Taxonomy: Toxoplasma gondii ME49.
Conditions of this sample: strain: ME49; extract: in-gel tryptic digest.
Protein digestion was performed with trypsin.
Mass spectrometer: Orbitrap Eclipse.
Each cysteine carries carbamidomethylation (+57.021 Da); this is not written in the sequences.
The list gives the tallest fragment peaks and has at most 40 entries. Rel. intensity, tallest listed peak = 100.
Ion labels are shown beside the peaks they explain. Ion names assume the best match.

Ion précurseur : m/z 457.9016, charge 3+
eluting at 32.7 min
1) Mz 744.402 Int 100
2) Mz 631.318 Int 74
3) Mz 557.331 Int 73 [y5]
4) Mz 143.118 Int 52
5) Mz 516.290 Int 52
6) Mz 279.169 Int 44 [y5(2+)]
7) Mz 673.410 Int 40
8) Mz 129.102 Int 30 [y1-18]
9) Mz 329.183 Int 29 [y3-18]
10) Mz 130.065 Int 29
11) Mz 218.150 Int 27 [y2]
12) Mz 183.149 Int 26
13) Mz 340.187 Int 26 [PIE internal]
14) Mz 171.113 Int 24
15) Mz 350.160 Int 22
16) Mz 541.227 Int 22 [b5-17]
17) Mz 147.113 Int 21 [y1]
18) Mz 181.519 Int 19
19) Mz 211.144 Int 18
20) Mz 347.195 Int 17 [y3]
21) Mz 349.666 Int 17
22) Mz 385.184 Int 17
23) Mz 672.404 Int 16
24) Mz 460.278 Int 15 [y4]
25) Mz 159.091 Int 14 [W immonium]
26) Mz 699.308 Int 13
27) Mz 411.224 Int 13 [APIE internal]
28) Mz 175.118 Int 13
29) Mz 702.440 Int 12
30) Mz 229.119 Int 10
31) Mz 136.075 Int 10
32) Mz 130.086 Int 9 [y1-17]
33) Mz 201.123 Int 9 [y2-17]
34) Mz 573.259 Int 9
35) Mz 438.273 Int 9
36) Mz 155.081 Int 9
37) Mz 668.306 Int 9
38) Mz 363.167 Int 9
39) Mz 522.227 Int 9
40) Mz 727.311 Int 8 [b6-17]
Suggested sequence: QADKDWAPIEAK 90%
Modified residues: none
Chemical formula: C61H94N16O20
Calculated mass: 1370.6830 Da
Protein's organism: Toxoplasma gondii
Measured neutral mass: 1370.683 Da
Order not shown by the fragments: Q1-A7